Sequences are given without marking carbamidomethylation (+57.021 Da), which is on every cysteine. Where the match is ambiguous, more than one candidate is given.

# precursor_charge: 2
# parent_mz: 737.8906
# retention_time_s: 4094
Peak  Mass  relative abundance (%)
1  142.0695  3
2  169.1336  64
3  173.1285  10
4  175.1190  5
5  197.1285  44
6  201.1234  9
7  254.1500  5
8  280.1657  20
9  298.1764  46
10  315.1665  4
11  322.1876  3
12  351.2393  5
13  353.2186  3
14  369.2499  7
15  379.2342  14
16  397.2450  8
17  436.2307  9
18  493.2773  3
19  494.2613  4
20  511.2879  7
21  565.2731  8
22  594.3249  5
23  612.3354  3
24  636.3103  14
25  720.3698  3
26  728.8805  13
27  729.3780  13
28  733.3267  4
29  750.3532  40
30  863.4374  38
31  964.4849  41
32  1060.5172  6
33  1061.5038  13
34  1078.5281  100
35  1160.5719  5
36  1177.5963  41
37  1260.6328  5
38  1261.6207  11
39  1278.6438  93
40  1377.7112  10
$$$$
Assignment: PVTVNTLNAENFR
Est. probability: 90%
PTMs: none
Monoisotopic mass: 1473.7576 Da
Precursor error: +6.1 ppm
Bonds covered: 12 of 12
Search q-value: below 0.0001
Observed mass: 1473.767 Da
Order not shown by the fragments: none
Ion assignments:
mz,ion
175.1190,y1
322.1876,y2
436.2307,y3
565.2731,y4
636.3103,y5
750.3532,y6
863.4374,y7
964.4849,y8
1078.5281,y9
1177.5963,y10
1278.6438,y11
1377.7112,y12
197.1285,b2
298.1764,b3
397.2450,b4
511.2879,b5
612.3354,b6
733.3267,y6-NH3
1060.5172,y9-H2O
1061.5038,y9-NH3
1160.5719,y10-NH3
1260.6328,y11-H2O
1261.6207,y11-NH3
280.1657,b3-H2O
379.2342,b4-H2O
493.2773,b5-H2O
494.2613,b5-NH3
594.3249,b6-H2O
169.1336,a2
369.2499,a4
728.8805,precursor-H2O²⁺
729.3780,precursor-NH3²⁺
173.1285,internal VT-CO
201.1234,internal VT
315.1665,internal TVN

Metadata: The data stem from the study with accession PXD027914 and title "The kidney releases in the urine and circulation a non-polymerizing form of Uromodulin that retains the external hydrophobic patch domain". Recorded for this sample: organism: Homo sapiens; method: Orbitrap Fusion Lumos, trypsin digest, EThcD. Enzymatic digestion was performed using trypsin. Fragmentation was carried out by HCD.